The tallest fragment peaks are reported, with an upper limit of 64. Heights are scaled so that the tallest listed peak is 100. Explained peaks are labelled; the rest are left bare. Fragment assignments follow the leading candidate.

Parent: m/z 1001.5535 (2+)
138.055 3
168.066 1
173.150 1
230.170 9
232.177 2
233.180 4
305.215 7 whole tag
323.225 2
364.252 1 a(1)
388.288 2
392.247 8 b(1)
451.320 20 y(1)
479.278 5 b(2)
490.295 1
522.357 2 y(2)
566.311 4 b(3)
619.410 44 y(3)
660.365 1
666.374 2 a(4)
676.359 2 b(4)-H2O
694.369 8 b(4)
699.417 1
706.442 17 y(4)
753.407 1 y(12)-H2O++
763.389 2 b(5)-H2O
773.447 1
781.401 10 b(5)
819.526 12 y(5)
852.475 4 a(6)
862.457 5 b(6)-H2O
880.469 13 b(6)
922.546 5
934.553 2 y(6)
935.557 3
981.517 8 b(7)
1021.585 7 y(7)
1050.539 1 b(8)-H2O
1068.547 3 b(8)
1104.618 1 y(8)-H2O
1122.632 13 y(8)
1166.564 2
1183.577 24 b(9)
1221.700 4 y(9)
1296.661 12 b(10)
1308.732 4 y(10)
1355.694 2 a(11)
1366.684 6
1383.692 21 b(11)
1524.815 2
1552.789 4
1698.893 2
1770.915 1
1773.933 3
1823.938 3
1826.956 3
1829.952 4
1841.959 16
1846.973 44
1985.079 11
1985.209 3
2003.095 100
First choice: (+304.21)-SSSQSVTSDLSPAK(+304.21) (99%)
PTMs: a TMTpro tag on the N-terminus and a TMTpro tag on K14; Elemental formula: C72[13C]14H146N18[15N]4O31; Monoisotopic mass: 2001.0875 Da; Precursor mass error: +2.4 ppm; Bonds covered: 13 of 13; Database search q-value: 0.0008; Protein: LIM domain-binding protein 3-like isoform X1 (LOC103060090, A0A9F5MYT2); Organism: Python bivittatus; Observed mass: 2001.092 Da; Peptide ends: one end was not made by the enzyme

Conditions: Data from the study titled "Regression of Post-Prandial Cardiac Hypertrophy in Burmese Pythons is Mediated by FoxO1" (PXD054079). The sample derives from Python bivittatus. Recorded for this sample: material: heart ventricle tissue; mixed: pooled feeding timepoints (TMT multiplex). Enzyme: trypsin. The instrument used was Q Exactive HF-X. Note that fragments of known charge are reported as if singly charged.